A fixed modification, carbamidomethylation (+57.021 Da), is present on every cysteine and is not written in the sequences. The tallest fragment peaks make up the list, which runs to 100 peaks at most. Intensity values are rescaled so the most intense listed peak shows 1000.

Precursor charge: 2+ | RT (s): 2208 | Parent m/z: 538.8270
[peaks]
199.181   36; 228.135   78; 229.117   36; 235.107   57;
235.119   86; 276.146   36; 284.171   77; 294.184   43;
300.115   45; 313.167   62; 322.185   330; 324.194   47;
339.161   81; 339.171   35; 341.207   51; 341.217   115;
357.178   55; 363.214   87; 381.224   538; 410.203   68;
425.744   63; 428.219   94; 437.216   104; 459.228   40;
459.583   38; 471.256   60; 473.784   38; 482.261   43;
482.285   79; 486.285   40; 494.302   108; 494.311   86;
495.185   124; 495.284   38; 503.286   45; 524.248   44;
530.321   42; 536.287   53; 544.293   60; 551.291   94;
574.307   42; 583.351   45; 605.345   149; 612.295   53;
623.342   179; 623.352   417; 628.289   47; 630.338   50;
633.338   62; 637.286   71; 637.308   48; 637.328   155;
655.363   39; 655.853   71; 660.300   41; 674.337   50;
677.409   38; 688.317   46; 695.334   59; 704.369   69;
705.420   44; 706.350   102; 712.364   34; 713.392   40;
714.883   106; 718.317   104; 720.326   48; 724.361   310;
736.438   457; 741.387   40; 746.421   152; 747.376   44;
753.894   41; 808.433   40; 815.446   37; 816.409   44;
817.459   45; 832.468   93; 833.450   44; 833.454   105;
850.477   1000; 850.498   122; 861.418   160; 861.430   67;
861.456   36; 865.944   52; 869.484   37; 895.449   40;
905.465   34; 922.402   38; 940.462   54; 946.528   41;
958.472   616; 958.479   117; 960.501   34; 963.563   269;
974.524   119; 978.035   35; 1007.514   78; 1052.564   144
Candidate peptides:
#1 LLNIELPHK (prob. 0.99)
Elemental formula: C50H85N13O13
Calculated monoisotopic mass: 1075.6390 Da
Mass error: +0.4 ppm
Bonds covered: 7 of 8
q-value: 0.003
Precursor neutral mass: 1075.639 Da
Order not fixed by the main ion series: H8-K9
Labelled peaks:
- 199.181: a2
- 284.171: y2
- 324.194: b3-NH3
- 341.217: b3
- 357.178: int. NIE
- 363.214: y3-H2O
- 381.224: y3
- 425.744: y7^2
- 482.285: y8^2
- 494.311: y4
- 530.321: precursor-NH3^2
- 583.351: b5
- 605.345: y5-H2O
- 623.352: y5
- 736.438: y6
- 832.468: y7-H2O
- 833.450: y7-NH3
- 850.477: y7
- 946.528: y8-NH3
- 963.563: y8

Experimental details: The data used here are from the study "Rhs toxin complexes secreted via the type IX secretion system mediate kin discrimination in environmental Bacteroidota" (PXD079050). The material is from Chryseobacterium nematophagum. Sample details: material: culture supernatant (secreted proteins); genotype: wild type; time: overnight culture; extract: TCA precipitation. Digestion protease: trypsin. Source instrument: timsTOF HT.